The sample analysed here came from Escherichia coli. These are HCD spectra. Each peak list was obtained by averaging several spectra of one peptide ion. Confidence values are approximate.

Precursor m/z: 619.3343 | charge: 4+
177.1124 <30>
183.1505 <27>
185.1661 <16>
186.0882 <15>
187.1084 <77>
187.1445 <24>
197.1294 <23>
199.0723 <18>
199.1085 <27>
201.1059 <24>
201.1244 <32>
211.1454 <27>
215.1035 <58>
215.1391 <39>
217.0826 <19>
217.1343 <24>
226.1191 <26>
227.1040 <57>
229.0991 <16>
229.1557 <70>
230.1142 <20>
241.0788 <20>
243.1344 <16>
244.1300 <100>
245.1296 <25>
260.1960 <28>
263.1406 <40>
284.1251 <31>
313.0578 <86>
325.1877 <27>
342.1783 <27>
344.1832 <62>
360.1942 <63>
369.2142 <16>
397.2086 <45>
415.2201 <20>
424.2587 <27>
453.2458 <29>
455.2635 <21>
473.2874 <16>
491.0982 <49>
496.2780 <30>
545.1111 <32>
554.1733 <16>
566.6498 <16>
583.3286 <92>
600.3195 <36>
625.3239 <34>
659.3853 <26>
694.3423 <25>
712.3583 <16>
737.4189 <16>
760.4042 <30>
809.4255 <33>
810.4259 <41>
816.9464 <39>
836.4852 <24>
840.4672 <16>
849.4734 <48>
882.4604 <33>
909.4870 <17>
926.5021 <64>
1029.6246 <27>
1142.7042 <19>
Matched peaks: 260.1960 (y2), 1029.6246 (y9), 1142.7042 (y10), 186.0882 (b3), 453.2458 (b6-H2O), 600.3195 (b7-H2O)
Best match: GGAATLFYPMWHLEVESLLVLK
Conf.: 60%